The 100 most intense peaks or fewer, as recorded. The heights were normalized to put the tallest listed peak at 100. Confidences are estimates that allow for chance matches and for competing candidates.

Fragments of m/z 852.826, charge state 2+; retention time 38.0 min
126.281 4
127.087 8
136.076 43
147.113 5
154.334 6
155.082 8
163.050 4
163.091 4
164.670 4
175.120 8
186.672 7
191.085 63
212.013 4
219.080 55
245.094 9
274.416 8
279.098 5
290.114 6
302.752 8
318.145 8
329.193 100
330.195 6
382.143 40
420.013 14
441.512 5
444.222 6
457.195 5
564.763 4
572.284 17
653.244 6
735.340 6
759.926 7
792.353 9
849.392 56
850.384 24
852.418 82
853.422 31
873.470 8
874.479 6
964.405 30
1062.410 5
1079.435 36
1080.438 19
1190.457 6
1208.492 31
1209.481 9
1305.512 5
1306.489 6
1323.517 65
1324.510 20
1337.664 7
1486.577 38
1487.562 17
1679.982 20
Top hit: M(ox)AYDEDDGGYQDGPR
How sure: almost certain
Chemical formula: C69H97N19O30S; Matched intensity: 69%; Bonds covered: 12 of 14; Protein's organism: Drosophila melanogaster; Observed mass: 1703.637 Da; Residues the ladder does not order: M1-A2, G13-P14
Assignments: y1 +R 175.120; y3 +GP 329.193; y4 +D 444.222; y5 +Q 572.284; y6 +Y 735.340; y7 +G 792.353; y8 +G 849.392; y9 +D 964.405; y10 +D 1079.435; y11 +E 1208.492; y12 +D 1323.517; y13 +Y 1486.577; b2 +M(ox)A 219.080; b3 +Y 382.143; y10-NH3 1062.410; y11-H2O 1190.457; y12-H2O 1305.512; y12-NH3 1306.489; y12-H2O²⁺ 653.244; b2-CH4SO 155.082; b3-CH4SO 318.145; a2 191.085; int(YD) 279.098; Y immonium 136.076; y3 isotope 330.195; y10 isotope 1080.438; y12 isotope 1324.510

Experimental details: Sample: Drosophila melanogaster. Recorded for this sample: material: flight muscle. Proteins were proteolysed with trypsin. Mass spectrometer Q Exactive HF, fragmentation HCD.